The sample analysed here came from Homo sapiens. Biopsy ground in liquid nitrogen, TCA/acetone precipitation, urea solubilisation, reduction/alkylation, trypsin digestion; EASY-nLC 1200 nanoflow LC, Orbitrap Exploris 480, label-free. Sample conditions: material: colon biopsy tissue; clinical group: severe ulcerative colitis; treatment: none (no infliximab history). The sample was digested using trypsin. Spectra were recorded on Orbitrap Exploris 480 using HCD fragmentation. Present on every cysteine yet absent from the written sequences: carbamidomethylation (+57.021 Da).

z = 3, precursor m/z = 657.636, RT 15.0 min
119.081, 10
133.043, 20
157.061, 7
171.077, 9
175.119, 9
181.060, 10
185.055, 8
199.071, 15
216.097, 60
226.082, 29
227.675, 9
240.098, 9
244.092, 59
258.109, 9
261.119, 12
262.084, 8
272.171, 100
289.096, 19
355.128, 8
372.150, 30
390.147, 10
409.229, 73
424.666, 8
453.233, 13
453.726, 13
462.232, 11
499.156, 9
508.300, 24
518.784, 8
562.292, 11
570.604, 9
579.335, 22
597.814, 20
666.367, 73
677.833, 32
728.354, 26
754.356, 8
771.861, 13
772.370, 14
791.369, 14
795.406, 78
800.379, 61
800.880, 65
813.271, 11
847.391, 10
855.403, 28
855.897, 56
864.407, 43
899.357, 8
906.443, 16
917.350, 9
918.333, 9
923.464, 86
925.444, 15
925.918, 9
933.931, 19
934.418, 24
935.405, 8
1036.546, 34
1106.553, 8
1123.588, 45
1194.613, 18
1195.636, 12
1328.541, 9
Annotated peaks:
- C(cam) immonium, 133.043
- y1, 175.119
- a2, 216.097
- b2-H2O, 226.082
- internal EQ-H2O, 240.098
- b2, 244.092
- internal EQ, 258.109
- internal TC, 262.084
- y2, 272.171
- b3-NH3, 355.128
- b3, 372.150
- y3, 409.229
- y8-H2O^2+, 453.233
- y8-NH3^2+, 453.726
- y8^2+, 462.232
- y4, 508.300
- y9^2+, 518.784
- y10^2+, 562.292
- y5, 579.335
- y11^2+, 597.814
- y6, 666.367
- y12^2+, 677.833
- y13^2+, 728.354
- y14^2+, 771.861
- y14^2+ isotope, 772.370
- y15-H2O^2+, 791.369
- y7, 795.406
- y15^2+, 800.379
- y15^2+ isotope, 800.880
- y16-H2O^2+, 855.403
- y16-NH3^2+, 855.897
- y16^2+, 864.407
- y8-NH3, 906.443
- b9-H2O, 917.350
- b9-NH3, 918.333
- y8, 923.464
- y9, 1036.546
- y10-NH3, 1106.553
- y10, 1123.588
- y11, 1194.613
Best match: NEQGSTCASLQESAVHPR
How sure: 99%
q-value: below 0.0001
Source protein: Isoform 3 of Drebrin-like protein (DBNL, Q9UJU6-3)
Observed mass: 1969.886 Da